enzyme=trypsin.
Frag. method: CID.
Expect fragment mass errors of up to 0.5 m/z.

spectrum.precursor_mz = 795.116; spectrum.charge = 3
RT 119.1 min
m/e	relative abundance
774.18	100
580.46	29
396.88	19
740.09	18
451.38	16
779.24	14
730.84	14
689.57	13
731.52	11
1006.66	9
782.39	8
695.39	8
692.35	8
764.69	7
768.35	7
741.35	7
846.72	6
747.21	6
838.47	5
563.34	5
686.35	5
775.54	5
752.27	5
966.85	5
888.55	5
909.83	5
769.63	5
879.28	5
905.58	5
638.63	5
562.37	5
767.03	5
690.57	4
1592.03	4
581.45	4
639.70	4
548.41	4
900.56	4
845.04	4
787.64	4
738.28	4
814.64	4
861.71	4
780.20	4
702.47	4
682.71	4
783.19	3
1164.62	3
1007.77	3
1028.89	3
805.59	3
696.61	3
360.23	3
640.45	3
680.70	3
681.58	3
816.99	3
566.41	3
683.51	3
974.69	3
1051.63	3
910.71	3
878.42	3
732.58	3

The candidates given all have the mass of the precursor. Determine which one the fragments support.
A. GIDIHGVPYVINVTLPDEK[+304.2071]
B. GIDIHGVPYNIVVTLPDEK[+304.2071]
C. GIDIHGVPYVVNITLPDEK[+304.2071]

Option A: GIDIHGVPYVINVTLPDEK[+304.2071]. b and y ions with a match: 16 for A, 14 for B and 14 for C.

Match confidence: near certain
Peak labels:
- y2, 580.46
- y4^2, 396.88
- b14^2, 740.09
- y1, 451.38
- b14-H2O^2, 730.84
- b13^2, 689.57
- y6, 1006.66
- y3, 695.39
- b7, 692.35
- y12^2, 846.72
- y2-NH3, 563.34
- y5-NH3, 888.55
- y5, 905.58
- y2-H2O, 562.37
- b15, 1592.03
- y2 13C, 581.45
- b16^2, 845.04
- b11, 1164.62
- y6 13C, 1007.77
- b10, 1051.63